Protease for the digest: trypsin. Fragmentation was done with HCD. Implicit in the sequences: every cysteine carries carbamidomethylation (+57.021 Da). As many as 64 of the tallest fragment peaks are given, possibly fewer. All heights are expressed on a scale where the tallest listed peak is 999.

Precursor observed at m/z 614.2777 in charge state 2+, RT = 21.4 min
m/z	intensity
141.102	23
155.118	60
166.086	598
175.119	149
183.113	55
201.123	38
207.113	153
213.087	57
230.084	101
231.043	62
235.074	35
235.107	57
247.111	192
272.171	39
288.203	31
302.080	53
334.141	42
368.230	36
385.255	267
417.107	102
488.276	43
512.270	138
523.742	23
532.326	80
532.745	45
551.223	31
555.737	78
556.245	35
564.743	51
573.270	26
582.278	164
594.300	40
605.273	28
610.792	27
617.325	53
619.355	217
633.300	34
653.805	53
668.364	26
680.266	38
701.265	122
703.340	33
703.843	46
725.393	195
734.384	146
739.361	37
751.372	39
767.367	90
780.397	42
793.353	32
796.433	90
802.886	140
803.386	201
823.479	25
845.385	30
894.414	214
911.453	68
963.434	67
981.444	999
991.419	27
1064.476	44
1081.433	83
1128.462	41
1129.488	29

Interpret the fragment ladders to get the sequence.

With a charge of 2+, the precursor at m/z 614.2777 amounts to 1226.541 Da as a neutral molecule.

y fragments, read from the C-terminus, starting with one water and one proton (19.018):
y1 175.119: +156.101 = R
y2 288.203: +113.084 = L/I
y3 385.255: +97.052 = P
y4 532.326: +147.071 = F
y5 619.355: +87.029 = S
y6 734.384: +115.029 = D
y7 894.414: +160.030 = C(+57.02)
y8 981.444: +87.030 = S
Between the last y ion and the whole peptide (MH+): 246.10 = possibly M(+15.99) + V (order not shown)

b series from the N-terminal end, starting value H+ (1.007):
b2 247.111: +246.104 = possibly M(+15.99) + V (order not shown)
b3 334.141: +87.030 = S

That gives <gap 246.104>SCDSFPLR; these steps do not settle the rest. Each L may be isoleucine.

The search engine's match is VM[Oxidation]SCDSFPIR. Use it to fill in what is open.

VM[Oxidation] accounts for the 246.104 gap (calc. 246.104).
Calculated mass 1226.542 Da; observed 1226.541 Da.

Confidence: 99%
Assignments: 175.119 (y1) | 288.203 (y2) | 385.255 (y3) | 532.326 (y4) | 619.355 (y5) | 734.384 (y6) | 894.414 (y7) | 981.444 (y8) | 564.743 (y9 2+) | 247.111 (b2) | 334.141 (b3) | 368.230 (y3-NH3) | 963.434 (y8-H2O) | 1064.476 (y9-CH4SO) | 532.745 (y9-CH4SO 2+) | 555.737 (y9-H2O 2+) | 183.113 (b2-CH4SO) | 582.278 (precursor-CH4SO 2+) | 605.273 (precursor-H2O 2+) | 207.113 (internal SF-CO) | 235.074 (internal M[Oxidation]S) | 235.107 (internal SF)